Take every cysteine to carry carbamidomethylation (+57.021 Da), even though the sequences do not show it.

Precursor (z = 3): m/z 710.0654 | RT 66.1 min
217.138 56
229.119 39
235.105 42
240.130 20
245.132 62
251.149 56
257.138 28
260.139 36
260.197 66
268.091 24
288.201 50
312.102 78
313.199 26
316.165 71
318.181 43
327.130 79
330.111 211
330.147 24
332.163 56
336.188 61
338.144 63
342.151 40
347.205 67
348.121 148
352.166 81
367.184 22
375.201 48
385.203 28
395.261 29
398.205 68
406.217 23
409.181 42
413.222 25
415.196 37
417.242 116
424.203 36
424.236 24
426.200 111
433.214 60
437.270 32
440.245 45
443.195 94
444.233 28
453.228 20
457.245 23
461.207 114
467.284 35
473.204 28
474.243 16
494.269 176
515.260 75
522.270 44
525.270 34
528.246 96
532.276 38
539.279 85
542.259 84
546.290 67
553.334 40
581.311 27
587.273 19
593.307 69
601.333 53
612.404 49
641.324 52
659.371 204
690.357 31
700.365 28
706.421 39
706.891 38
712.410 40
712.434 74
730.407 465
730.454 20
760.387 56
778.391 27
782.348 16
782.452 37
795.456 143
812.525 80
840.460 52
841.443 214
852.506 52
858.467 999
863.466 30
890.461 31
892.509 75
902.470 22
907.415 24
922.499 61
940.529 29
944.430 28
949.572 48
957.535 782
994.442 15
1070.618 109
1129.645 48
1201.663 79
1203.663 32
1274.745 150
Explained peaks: 260.197 [y2], 612.404 [y6], 812.525 [y8], 949.572 [y9], 1274.745 [y12], 795.456 [y15²⁺], 327.130 [b3], 426.200 [b4], 539.279 [b5], 398.205 [a4]
What it could be:
1) NDPVIPAFPDLHLSPAAILK	0.90
Modified residues: none | Elemental formula: C100H158N24O27 | Calculated mass: 2127.1728 Da | Mass error: +0.7 ppm | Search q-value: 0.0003 | Residues whose order the peaks leave open: N1-P3, P6-F8, P9-L11, L13-S14, P15-I18, L19-K20

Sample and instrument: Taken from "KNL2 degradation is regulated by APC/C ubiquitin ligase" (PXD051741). The origin of the sample is Arabidopsis thaliana. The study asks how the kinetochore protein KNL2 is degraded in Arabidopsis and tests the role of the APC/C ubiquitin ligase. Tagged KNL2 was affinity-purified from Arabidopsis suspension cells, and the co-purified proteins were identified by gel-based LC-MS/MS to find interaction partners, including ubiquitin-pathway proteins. Recorded for this sample: extract: IgG bead affinity purification, in-gel tryptic digest. The protease here was trypsin. Recorded on maXis.